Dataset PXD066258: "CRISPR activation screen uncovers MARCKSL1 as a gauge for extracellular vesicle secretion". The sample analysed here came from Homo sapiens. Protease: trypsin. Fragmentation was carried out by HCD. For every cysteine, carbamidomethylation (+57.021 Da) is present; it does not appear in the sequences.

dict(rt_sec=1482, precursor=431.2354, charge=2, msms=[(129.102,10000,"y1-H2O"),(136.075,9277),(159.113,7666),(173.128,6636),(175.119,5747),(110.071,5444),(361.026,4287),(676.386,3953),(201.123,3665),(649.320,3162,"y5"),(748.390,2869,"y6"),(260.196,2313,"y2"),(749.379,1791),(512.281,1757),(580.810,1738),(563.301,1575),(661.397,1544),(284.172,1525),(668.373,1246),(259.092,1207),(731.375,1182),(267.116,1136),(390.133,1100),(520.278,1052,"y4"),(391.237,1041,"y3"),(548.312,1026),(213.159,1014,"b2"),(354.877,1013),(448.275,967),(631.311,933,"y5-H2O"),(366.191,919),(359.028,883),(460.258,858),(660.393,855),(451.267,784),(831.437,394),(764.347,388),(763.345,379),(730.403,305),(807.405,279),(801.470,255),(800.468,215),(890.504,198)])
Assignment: IVEEMLK (confident, 99%)
PTMs: none
Intensity explained: 24%
Backbone bonds with an ion: 5 of 6
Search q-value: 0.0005
Species: Homo sapiens
Observed mass: 860.456 Da